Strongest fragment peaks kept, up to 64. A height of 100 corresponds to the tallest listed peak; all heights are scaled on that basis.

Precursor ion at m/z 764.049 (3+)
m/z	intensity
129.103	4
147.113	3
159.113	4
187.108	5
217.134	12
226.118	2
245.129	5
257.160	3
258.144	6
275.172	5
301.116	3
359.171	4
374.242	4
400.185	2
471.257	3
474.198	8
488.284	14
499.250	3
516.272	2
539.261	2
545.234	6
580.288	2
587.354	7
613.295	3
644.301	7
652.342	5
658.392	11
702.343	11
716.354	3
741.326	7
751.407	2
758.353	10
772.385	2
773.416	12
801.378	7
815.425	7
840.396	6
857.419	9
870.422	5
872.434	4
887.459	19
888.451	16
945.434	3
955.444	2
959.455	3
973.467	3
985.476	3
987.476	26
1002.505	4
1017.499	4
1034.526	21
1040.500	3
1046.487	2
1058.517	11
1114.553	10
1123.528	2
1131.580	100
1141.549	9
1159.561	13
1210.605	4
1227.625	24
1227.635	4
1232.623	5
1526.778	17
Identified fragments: 1131.580 [y10] | 987.476 [b10] | 1034.526 [y9] | 887.459 [y8] | 488.284 [y4] | 1159.561 [b12] | 773.416 [y7] | 217.134 [int PF-CO] | 1058.517 [b11] | 658.392 [y6] | 702.343 [b7] | 1114.553 [y10-NH3] | 1141.549 [b12-H2O] | 474.198 [int PFND] | 815.425 [b8] | 644.301 [int PFNDAV] | 587.354 [y5] | 545.234 [int PFNDA] | 258.144 [y2-NH3] | 275.172 [y2] | 187.108 [b2] | 245.129 [int PF] | 1232.623 [y11] | 870.422 [y8-NH3] | 652.342 [y12 2+] | 1017.499 [y9-NH3] | 374.242 [y3] | 159.113 [a2] | 359.171 [int PFN] | 129.103 [y1-H2O] | 147.113 [y1] | 257.160 [y2-H2O] | 499.250 [b5-NH3] | 1040.500 [b11-H2O] | 301.116 [int NDA] | 471.257 [y4-NH3] | 400.185 [int NDAV] | 516.272 [b5] | 580.288 [b12 2+]
Best hit: VSSNKGEIGDATPFNDAVNVQK
Probability correct: 99%
Theoretical neutral mass: 2289.1237 Da
Matched intensity: 73%
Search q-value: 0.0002

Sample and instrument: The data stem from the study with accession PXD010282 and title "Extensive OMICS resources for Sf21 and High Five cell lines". Species listed for the study: Spodoptera frugiperda and Trichoplusia ni. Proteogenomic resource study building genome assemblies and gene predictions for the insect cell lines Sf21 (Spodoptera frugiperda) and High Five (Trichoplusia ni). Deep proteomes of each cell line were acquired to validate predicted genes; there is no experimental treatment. Conditions of this sample: strain: High Five; material: cells; extract: tryptic peptides, high pH reversed-phase prefractionated; method: MaxQuant Andromeda peak list, HCD FTMS. The digest was prepared with trypsin. Fragment m/z values are singly charged equivalents where a charge could be assigned, and as recorded otherwise.